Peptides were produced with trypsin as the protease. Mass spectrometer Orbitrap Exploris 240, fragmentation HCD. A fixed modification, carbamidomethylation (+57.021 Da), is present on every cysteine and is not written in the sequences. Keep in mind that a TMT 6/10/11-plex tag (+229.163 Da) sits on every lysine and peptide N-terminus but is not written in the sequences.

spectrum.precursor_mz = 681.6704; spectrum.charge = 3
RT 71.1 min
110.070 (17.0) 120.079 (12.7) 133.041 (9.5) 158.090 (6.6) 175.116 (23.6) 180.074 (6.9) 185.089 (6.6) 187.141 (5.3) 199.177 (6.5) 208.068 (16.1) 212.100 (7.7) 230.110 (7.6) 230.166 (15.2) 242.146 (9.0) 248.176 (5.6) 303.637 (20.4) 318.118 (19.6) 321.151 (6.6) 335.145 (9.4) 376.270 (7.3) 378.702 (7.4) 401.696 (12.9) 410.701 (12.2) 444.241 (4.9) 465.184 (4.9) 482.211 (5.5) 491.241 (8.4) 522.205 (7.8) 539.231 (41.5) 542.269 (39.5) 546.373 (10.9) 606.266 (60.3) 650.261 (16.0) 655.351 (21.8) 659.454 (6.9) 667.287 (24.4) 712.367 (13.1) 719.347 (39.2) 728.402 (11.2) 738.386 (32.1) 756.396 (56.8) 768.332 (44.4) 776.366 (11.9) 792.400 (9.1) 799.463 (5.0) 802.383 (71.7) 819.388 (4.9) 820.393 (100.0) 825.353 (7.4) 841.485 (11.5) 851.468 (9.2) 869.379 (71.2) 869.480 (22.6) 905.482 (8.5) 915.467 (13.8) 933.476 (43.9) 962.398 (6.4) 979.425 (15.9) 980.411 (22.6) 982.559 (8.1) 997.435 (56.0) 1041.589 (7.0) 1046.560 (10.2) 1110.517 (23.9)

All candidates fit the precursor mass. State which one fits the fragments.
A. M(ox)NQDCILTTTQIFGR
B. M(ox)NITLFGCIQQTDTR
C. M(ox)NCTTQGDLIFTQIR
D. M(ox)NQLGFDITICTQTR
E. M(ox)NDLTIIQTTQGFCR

M(ox)NDLTIIQTTQGFCR, listed as E. Ion types: b and y; matched: 3 for A, 2 for B, 2 for C, 2 for D and 15 for E.

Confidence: firm, 99%
Explained peaks:
175.116 → y1
335.145 → y2
482.211 → y3
539.231 → y4
667.287 → y5
768.332 → y6
869.379 → y7
997.435 → y8
1110.517 → y9
491.241 → b2
606.266 → b3
719.347 → b4
820.393 → b5
933.476 → b6
1046.560 → b7
158.090 → y1-NH3
318.118 → y2-NH3
465.184 → y3-NH3
522.205 → y4-NH3
650.261 → y5-NH3
979.425 → y8-H2O
980.411 → y8-NH3
542.269 → b3-CH4SO
655.351 → b4-CH4SO
756.396 → b5-CH4SO
802.383 → b5-H2O
869.480 → b6-CH4SO
915.467 → b6-H2O
982.559 → b7-CH4SO
792.400 → a5
905.482 → a6
212.100 → internal-QT-H2O
230.110 → internal-QT
242.146 → internal-IQ
444.241 → internal-IQTT
120.079 → imm. F
133.041 → imm. C(cam)
230.166 → tag ion